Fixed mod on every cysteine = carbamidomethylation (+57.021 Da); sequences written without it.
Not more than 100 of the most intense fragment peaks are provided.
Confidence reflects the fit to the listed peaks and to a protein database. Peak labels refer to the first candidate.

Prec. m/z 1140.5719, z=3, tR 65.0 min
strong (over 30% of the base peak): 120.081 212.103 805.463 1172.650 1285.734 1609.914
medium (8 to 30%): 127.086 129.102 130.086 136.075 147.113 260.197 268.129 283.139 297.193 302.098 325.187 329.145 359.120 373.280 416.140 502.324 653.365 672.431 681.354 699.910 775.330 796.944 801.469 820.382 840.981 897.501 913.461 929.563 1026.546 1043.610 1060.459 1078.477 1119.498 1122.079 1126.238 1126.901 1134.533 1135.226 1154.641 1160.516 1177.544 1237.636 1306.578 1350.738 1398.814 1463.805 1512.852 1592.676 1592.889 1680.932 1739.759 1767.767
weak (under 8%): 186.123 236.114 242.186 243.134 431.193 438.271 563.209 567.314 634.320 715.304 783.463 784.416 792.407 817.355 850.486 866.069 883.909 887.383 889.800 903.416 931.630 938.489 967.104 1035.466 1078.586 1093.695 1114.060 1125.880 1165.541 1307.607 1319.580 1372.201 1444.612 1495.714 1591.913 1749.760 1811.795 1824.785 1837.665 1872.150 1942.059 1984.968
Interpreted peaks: 147.113: y(1) +K; 260.197: y(2) +L; 373.280: y(3) +L; 502.324: y(4) +E; 1285.734: y(11); 1398.814: y(12) +I; 699.910: y(12)^2+; 1512.852: y(13) +N; 1609.914: y(14) +P; 805.463: y(14)^2+; 1680.932: y(15) +A; 840.981: y(15)^2+; 1942.059: y(18) +GGF; 1122.079: y(21)^2+ +GDE; 129.102: y(1)-H2O; 130.086: y(1)-NH3; 242.186: y(2)-H2O; 1026.546: y(9)-NH3; 1591.913: y(14)-H2O; 1592.889: y(14)-NH3; 796.944: y(14)-NH3^2+; 120.081: immonium F; 136.075: immonium Y
Putative peptide: KAKYGKDATN[+0.9840]VGDEGGFAPNILENNEALELLK 0.60; or KAKYGKDATNVGDEGGFAPNILENNEALELLK as its M+1 isotope 0.30
A deamidated peptide is hard to tell from a heavier isotope of the unmodified one.
Taxon: Homo sapiens

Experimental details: This one is from Homo sapiens. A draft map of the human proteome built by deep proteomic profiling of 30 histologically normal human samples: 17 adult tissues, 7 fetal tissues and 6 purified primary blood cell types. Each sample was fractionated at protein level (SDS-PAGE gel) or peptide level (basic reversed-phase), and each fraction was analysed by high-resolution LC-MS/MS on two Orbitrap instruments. Experimental condition: clinical group: histologically normal; time: adult; material: natural killer cells; extract: basic reversed-phase peptide fractionation; method: basic reversed-phase fractionation, LTQ Orbitrap Elite; fraction: 09. Spectra were acquired by HCD fragmentation.